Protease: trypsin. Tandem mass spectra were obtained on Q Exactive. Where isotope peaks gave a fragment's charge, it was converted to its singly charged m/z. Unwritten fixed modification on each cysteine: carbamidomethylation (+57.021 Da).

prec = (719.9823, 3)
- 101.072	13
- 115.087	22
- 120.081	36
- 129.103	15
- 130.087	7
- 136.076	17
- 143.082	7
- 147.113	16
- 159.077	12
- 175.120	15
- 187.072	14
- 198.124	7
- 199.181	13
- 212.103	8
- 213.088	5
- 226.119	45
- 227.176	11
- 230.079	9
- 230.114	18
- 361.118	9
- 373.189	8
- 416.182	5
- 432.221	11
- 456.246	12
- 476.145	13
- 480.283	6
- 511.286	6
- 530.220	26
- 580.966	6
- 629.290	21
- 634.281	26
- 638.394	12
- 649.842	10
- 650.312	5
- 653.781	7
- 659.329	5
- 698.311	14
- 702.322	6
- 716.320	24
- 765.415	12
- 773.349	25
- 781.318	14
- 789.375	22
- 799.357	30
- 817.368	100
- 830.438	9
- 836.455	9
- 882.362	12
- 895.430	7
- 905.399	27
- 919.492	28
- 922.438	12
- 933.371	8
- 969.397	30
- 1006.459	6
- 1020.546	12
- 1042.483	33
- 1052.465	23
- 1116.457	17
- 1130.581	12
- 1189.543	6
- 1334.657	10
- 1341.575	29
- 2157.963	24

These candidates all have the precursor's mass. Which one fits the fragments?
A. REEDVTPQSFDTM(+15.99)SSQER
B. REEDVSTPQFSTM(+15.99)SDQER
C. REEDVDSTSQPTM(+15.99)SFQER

The answer is B, REEDVSTPQFSTM(+15.99)SDQER. Matched b and y ions: 8 for A, 14 for B and 5 for C.

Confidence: confident, 99%
Annotated peaks:
817.368	b7
226.119	PQ internal
120.081	imm. F
1042.483	b9
799.357	b7-18
969.397	y8
1341.575	y11
905.399	y8-64
530.220	b4
634.281	y5
716.320	b6
1052.465	y9-64
789.375	a7
629.290	b5
1116.457	y9
175.120	y1
698.311	b6-18
781.318	y6
101.072	imm. Q
882.362	y7
432.221	y3
373.189	PQF internal
198.124	PQ-28 internal
1189.543	b10